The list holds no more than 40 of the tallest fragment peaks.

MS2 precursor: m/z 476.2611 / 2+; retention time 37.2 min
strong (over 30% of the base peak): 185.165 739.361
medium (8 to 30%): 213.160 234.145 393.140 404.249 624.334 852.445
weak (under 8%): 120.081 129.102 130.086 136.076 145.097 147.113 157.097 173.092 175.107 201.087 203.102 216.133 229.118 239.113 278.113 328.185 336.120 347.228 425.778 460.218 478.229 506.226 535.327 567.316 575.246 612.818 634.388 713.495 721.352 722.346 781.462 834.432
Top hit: VLN[+0.9840]GYGLSK (secure, 99%)
Mods: deamidation on N3 | Calculated monoisotopic mass: 950.5073 Da | Error: +0.4 ppm | Intensity explained: 85% | Cleavages seen: 8 of 8 | Taxon: Homo sapiens | Order not fixed by the main ion series: none
Assigned peaks: {"129.102": "y1-18", "130.086": "y1-17", "136.076": "imm(Y)", "147.113": "y1", "185.165": "a2", "213.160": "b2", "216.133": "y2-18", "229.118": "int(LN[+0.9840])", "234.145": "y2", "278.113": "int(GYG)", "328.185": "b3", "336.120": "int(N[+0.9840]GY)", "347.228": "y3", "393.140": "int(N[+0.9840]GYG)", "404.249": "y4", "567.316": "y5", "624.334": "y6", "721.352": "y7-18", "739.361": "y7", "834.432": "y8-18", "852.445": "y8"}

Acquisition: The sample was taken from Homo sapiens. The digesting enzyme was trypsin. Peptides were fragmented with HCD.